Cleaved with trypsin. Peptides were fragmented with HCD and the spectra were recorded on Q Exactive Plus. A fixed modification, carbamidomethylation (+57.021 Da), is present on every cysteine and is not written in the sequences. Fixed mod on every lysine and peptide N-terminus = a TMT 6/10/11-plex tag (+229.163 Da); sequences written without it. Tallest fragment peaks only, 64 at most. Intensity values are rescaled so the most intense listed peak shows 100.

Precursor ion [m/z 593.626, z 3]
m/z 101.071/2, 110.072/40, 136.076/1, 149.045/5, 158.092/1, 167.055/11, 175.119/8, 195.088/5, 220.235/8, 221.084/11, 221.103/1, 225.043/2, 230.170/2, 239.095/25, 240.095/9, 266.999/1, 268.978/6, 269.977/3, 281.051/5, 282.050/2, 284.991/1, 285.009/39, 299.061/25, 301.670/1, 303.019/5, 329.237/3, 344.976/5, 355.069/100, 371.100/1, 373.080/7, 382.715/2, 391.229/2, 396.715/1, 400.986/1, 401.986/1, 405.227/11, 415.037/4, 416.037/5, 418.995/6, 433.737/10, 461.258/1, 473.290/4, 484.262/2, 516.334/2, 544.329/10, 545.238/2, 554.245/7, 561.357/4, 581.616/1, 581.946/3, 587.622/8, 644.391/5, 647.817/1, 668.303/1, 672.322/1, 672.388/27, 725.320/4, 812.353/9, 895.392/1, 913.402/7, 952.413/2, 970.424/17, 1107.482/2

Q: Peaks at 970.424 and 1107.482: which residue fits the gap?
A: Gap 137.058: histidine (H), residue mass 137.059.

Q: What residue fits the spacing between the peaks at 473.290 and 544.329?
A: It works out to 71.039, which fits alanine (A) (residue mass 71.037).

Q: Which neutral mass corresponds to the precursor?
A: 1777.856 Da = 3 × (m/z − 1.00728).

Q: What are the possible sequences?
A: VSGAQHGTSGNSYER (near certain)

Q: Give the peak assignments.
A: 175.119 = y1, 668.303 = y5, 725.320 = y6, 812.353 = y7, 913.402 = y8, 970.424 = y9, 1107.482 = y10, 554.245 = y10++, 329.237 = b1, 473.290 = b3, 544.329 = b4, 672.388 = b5, 405.227 = b6++, 433.737 = b7++, 484.262 = b8++, 158.092 = y1-NH3, 895.392 = y8-H2O, 952.413 = y9-H2O, 545.238 = y10-H2O++, 396.715 = b6-NH3++, 647.817 = b12-H2O++, 516.334 = a4, 644.391 = a5, 587.622 = p-H2O+++, 101.071 = Q immonium, 110.072 = H immonium, 136.076 = Y immonium, 230.170 = cleaved tag

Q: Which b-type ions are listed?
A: b1, b3, b4, b5, b6, b7 and b8.

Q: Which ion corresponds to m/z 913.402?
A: The ion observed at m/z 913.402 is y8. It represents the last 8 residues (TSGNSYER), charge 1+.